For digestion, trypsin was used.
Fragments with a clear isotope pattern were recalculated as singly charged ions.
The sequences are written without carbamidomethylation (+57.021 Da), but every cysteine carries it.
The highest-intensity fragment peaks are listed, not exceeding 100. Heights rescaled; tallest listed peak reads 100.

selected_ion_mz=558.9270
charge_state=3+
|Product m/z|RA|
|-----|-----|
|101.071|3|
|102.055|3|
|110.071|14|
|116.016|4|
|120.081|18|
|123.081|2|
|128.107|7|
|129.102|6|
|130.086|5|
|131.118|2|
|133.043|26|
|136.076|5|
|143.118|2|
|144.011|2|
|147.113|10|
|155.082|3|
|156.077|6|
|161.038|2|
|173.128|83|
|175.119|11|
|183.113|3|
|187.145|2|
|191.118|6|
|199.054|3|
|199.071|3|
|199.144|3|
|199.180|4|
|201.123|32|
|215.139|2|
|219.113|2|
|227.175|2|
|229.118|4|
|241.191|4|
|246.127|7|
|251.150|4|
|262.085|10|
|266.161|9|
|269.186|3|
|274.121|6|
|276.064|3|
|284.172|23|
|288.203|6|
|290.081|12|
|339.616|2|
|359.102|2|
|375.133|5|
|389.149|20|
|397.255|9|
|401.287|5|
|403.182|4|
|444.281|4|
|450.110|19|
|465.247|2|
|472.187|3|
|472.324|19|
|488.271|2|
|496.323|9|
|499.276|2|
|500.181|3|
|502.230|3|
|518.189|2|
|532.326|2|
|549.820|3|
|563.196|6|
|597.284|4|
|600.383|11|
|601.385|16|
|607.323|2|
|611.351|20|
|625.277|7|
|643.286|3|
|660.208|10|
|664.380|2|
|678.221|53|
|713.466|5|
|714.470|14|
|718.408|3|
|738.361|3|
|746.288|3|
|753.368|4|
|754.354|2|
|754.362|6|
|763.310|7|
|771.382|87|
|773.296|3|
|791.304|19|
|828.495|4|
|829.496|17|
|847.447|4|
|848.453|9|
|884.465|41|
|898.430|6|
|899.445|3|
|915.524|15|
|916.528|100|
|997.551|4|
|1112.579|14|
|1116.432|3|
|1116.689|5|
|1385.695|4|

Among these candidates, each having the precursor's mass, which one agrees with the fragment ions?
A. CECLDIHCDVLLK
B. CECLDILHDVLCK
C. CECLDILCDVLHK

C - CECLDILCDVLHK. Ion types: b and y; matched: 12 for A, 12 for B and 16 for C.

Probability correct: 0.99
Peak annotations: [(147.113, "y1"), (284.172, "y2"), (397.255, "y3"), (496.323, "y4"), (611.351, "y5"), (771.382, "y6"), (884.465, "y7"), (997.551, "y8"), (499.276, "y8(2+)"), (1112.579, "y9"), (1385.695, "y11"), (290.081, "b2"), (450.110, "b3"), (563.196, "b4"), (678.221, "b5"), (791.304, "b6"), (129.102, "y1-H2O"), (130.086, "y1-NH3"), (266.161, "y2-H2O"), (753.368, "y6-H2O"), (754.354, "y6-NH3"), (660.208, "b5-H2O"), (773.296, "b6-H2O"), (133.043, "a1"), (262.085, "a2"), (763.310, "a6"), (199.180, "int(IL-CO)"), (201.123, "int(LD-CO)"), (227.175, "int(IL)"), (229.118, "int(LD)"), (246.127, "int(CL-CO)"), (251.150, "int(LH)"), (274.121, "int(CL)"), (276.064, "int(CD)"), (375.133, "int(CDV)"), (389.149, "int(CLD)"), (465.247, "int(DVLH)"), (502.230, "int(CLDI)"), (518.189, "int(ECLD)"), (102.055, "E immonium"), (110.071, "H immonium")]